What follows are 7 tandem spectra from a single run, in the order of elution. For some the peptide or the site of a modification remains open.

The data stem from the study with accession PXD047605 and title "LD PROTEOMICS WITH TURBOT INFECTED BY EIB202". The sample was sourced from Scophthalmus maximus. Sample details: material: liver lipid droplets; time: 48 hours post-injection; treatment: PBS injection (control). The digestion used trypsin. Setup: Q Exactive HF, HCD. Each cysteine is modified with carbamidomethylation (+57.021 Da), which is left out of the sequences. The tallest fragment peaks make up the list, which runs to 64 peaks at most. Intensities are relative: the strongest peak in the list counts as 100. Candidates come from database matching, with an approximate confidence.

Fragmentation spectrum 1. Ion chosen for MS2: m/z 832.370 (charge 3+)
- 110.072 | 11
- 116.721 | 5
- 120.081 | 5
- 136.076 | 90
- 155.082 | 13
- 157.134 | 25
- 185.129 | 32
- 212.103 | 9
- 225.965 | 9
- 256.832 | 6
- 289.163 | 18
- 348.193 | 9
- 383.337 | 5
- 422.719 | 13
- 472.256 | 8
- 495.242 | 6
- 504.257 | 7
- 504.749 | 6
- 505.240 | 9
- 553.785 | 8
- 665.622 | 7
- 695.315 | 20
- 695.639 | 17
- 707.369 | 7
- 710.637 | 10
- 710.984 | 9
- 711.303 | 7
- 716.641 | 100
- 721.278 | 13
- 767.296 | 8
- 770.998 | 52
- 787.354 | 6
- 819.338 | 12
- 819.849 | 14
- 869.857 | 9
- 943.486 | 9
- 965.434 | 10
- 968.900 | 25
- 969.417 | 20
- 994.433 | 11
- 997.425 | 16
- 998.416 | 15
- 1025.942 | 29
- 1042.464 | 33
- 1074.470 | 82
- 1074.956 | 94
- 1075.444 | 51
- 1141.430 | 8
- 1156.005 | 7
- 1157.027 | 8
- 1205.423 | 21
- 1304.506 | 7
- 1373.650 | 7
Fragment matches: y3 = 289.163, y5 = 505.240, y7 = 767.296, y10 = 1205.423, y11 = 1304.506, y12(2+) = 721.278, y14(2+) = 819.338, y15(2+) = 869.857, y17(2+) = 968.900, y18(2+) = 997.425, y19(2+) = 1025.942, y20(2+) = 1074.470, y20(3+) = 716.641, y21(2+) = 1156.005, y21(3+) = 770.998, b2 = 185.129, b3 = 348.193, y10-CH4SO = 1141.430, y20-CH4SO(2+) = 1042.464, a2 = 157.134, internal-PG = 155.082, internal-PGG = 212.103, immonium H = 110.072, immonium Y = 136.076
Candidate sequences: {"AIYPGGPTTPVHVYCDM[Oxidation]DTDGGR": "99%"}
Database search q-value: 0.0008
Termini: one end was not made by the enzyme
Order not fixed by the main ion series: A1-I2, P7-T8, P10-V11, Y14-D16, M17-D18, T19-D20, G21-R23

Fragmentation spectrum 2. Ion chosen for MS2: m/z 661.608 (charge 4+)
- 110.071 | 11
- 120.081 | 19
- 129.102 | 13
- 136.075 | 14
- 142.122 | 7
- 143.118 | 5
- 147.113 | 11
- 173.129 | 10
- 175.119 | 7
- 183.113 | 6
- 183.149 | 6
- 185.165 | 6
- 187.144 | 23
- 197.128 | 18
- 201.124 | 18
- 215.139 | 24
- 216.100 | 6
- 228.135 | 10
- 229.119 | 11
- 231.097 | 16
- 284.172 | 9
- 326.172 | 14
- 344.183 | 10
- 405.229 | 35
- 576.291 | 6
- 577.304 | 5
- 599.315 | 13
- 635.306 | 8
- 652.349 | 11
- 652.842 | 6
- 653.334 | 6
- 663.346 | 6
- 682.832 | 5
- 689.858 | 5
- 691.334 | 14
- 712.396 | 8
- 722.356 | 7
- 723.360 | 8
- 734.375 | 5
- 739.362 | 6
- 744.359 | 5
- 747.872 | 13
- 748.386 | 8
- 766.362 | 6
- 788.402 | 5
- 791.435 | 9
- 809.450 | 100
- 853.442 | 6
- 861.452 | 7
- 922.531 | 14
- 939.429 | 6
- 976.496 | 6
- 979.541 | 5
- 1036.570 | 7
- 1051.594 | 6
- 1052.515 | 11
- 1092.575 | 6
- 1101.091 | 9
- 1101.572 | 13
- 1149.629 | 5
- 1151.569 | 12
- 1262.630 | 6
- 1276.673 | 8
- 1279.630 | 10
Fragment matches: y1 = 147.113, y2 = 284.172, y5 = 599.315, y6 = 712.396, y7 = 809.450, y7(2+) = 405.229, y8 = 922.531, y18(2+) = 979.541, y20(2+) = 1101.091, b2 = 215.139, b3 = 344.183, b13(2+) = 691.334, b14(2+) = 747.872, b16(2+) = 861.452, y1-H2O = 129.102, y7-H2O = 791.435, y20-NH3(2+) = 1092.575, b2-H2O = 197.128, b3-H2O = 326.172, b14-NH3(2+) = 739.362, b15-H2O(2+) = 788.402, a2 = 187.144, internal-SI-CO = 173.129, internal-SI-H2O = 183.113, internal-SI = 201.124, internal-VQ = 228.135, internal-EV = 229.119, internal-TE = 231.097, internal-PLDSIH = 663.346, immonium H = 110.071
Candidate sequences: {"ITEVNEN[Deamidated]SSVHGLIVQLPLDSIHK": "80%", "ITEVN[Deamidated]ENSSVHGLIVQLPLDSIHK": "10%"}
The doubt is over which residue is modified.

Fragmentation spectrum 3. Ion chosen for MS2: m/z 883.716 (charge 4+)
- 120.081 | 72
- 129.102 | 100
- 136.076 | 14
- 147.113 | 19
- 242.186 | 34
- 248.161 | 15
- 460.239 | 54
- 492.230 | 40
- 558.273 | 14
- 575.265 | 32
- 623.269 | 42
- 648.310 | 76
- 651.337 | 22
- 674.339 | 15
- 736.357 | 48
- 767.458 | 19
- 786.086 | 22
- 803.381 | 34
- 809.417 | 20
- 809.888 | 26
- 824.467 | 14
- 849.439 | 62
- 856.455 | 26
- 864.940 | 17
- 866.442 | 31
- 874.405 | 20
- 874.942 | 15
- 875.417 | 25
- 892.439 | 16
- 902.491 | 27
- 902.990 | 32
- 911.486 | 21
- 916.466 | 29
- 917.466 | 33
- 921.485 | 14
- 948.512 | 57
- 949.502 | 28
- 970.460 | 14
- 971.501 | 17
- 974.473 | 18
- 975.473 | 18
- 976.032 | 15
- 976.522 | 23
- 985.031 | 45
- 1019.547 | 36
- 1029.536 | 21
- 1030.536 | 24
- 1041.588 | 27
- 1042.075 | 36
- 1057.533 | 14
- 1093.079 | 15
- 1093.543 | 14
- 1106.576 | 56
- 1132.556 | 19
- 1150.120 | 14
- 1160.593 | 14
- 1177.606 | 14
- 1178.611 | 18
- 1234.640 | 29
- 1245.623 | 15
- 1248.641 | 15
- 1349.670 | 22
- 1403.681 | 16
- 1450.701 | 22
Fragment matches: y1 = 147.113, y4 = 492.230, y5 = 623.269, y6 = 736.357, y7 = 849.439, y8 = 948.512, y9 = 1019.547, y10 = 1106.576, y11 = 1177.606, y12 = 1234.640, y13 = 1349.670, y14 = 1450.701, b2 = 242.186, b16(2+) = 824.467, b18(2+) = 911.486, b19(2+) = 985.031, b20(2+) = 1041.588, b24(3+) = 809.417, y1-H2O = 129.102, y11-NH3 = 1160.593, b18-H2O(2+) = 902.491, b18-NH3(2+) = 902.990, b19-H2O(2+) = 976.032, b19-NH3(2+) = 976.522, b25-NH3(2+) = 1248.641, immonium F = 120.081, y11 iso1 = 1178.611
Candidate sequences: {"LKPAFIKPHGTVTAAN[Deamidated]SSFLTDGASAVLIMSEEK": "70%"}

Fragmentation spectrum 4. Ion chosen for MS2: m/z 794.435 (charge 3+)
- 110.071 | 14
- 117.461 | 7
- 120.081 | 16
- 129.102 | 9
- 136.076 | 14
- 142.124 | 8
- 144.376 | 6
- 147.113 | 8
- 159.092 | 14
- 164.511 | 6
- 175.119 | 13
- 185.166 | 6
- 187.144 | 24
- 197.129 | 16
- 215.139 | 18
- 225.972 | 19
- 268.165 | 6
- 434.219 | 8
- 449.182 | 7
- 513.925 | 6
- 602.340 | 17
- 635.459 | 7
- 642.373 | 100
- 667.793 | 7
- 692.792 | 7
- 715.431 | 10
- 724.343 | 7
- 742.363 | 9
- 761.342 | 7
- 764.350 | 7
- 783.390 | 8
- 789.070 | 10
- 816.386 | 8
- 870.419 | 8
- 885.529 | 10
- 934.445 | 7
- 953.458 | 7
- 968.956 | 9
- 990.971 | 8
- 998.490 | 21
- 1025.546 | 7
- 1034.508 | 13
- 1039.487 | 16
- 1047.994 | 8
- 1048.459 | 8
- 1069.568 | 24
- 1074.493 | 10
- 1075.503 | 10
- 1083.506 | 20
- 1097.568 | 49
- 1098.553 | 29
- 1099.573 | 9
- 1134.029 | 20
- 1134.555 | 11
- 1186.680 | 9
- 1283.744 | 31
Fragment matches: y1 = 147.113, y12 = 1186.680, y13 = 1283.744, y13(2+) = 642.373, b6 = 742.363, b7 = 870.419, b9 = 998.490, b10 = 1097.568, y1-H2O = 129.102, b2-NH3(2+) = 120.081, a10 = 1069.568
Candidate sequences: {"RVEDEIQAGVPPGGSLLASPFLK as its M+1 isotope": "90%"}
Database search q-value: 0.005
From protein: Uncharacterized protein (A0A8D3B7M5)
Species: Scophthalmus maximus
Order not fixed by the main ion series: R1-I6, A8-G9, P12-L22

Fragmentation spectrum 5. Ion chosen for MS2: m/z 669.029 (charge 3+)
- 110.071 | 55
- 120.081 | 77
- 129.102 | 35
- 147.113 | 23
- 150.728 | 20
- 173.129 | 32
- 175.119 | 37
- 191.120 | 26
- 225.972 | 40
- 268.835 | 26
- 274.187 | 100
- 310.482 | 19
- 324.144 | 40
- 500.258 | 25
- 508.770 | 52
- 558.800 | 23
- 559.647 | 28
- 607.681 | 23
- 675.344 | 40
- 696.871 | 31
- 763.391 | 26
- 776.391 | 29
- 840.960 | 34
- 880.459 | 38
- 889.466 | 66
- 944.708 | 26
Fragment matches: y1 = 175.119, y2 = 274.187, y7 = 675.344, y8 = 776.391, y9 = 889.466, y16(2+) = 840.960, b2 = 324.144, b8(2+) = 508.770, immonium H = 110.071
Candidate sequences: {"WHIDTILHVLTTAGGDVR as its M+1 isotope": "90%"}
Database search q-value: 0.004
Order not fixed by the main ion series: W1-H2, I3-H8, T12-D16

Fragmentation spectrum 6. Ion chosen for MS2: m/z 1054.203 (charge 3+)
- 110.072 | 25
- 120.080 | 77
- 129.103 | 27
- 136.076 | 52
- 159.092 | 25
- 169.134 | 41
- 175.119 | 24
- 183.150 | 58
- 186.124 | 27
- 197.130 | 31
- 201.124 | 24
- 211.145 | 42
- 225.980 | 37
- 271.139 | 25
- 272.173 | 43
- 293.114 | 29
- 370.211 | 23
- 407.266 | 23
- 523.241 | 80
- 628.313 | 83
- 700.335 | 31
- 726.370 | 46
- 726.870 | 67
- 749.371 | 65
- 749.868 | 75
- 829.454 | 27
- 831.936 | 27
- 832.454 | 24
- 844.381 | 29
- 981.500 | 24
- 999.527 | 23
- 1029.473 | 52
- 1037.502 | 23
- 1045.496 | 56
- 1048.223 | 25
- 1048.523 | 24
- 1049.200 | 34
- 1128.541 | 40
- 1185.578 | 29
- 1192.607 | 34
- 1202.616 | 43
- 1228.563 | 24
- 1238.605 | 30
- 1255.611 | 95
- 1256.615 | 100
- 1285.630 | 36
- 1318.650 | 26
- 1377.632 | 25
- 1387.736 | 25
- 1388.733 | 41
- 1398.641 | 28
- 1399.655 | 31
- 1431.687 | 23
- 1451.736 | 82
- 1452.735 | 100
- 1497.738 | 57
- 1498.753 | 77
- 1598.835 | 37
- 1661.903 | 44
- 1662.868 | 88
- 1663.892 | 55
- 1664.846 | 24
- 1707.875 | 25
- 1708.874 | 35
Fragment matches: y1 = 175.119, y9 = 1045.496, y9(2+) = 523.241, y11 = 1255.611, y11(2+) = 628.313, y13 = 1451.736, y13(2+) = 726.370, y15 = 1661.903, y28(2+) = 1498.753, b7 = 844.381, b9 = 1029.473, b10 = 1128.541, b13 = 1399.655, b13(2+) = 700.335, b14(2+) = 749.868, b16 = 1708.874, y11-NH3 = 1238.605, y13-CH4SO = 1387.736, internal-VPIP = 407.266, immonium H = 110.072, immonium F = 120.080, immonium Y = 136.076, y13(2+) iso1 = 726.870, y11 iso1 = 1256.615, y13-CH4SO iso1 = 1388.733, y13 iso1 = 1452.735
Candidate sequences: {"YTHEVDVGQVGVN[Deamidated]VPIPVPLPM[Oxidation]FSFTGSR as its M+1 isotope": "50%", "YTHEVDVGQVGVNVPIPVPLPM[Oxidation]FSFTGSR as its M+2 isotope": "40%"}
A deamidated peptide is hard to tell from a heavier isotope of the unmodified one.

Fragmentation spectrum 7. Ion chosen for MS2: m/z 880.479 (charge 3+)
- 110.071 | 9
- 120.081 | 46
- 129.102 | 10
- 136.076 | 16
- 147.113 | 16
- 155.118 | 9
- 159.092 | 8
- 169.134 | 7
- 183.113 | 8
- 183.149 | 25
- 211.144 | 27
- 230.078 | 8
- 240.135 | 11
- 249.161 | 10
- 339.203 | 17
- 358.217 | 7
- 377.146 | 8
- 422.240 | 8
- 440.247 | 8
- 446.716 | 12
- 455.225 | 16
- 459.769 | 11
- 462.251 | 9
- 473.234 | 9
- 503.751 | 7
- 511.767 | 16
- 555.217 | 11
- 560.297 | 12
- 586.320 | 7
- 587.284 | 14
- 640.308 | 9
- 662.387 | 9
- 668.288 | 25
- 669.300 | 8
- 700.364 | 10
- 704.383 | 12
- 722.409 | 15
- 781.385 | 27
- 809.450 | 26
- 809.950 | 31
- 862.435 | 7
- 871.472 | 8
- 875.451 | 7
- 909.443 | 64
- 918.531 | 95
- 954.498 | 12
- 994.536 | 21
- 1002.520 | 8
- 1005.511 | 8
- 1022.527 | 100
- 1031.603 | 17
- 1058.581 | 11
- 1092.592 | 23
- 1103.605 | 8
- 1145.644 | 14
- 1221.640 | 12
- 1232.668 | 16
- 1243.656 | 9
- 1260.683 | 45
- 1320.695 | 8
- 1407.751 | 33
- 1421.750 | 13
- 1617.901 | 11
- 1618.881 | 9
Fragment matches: y1 = 147.113, y6 = 722.409, y8 = 918.531, y8(2+) = 459.769, y11 = 1260.683, y12 = 1407.751, y12(2+) = 704.383, y14 = 1617.901, y14(2+) = 809.450, b5 = 555.217, b7 = 781.385, b8 = 909.443, b8(2+) = 455.225, b9 = 1022.527, b9(2+) = 511.767, b10(2+) = 560.297, b11 = 1232.668, y1-H2O = 129.102, y11-NH3 = 1243.656, b8-NH3(2+) = 446.716, a9 = 994.536, internal-IP-CO = 183.149, internal-IP = 211.144, internal-N[Deamidated]N = 230.078, internal-QIP = 339.203, internal-FN[Deamidated]N = 377.146, internal-PVFLE = 586.320, internal-PLFN[Deamidated]N = 587.284, internal-PLFN[Deamidated]NL = 700.364, immonium H = 110.071, immonium F = 120.081, y14(2+) iso1 = 809.950
Candidate sequences: {"NTDSHIIQIPLFN[Deamidated]NLPVFLESVK": "80%", "NTDSHIIQIPLFNN[Deamidated]LPVFLESVK": "20%"}
The doubt is over which residue is modified.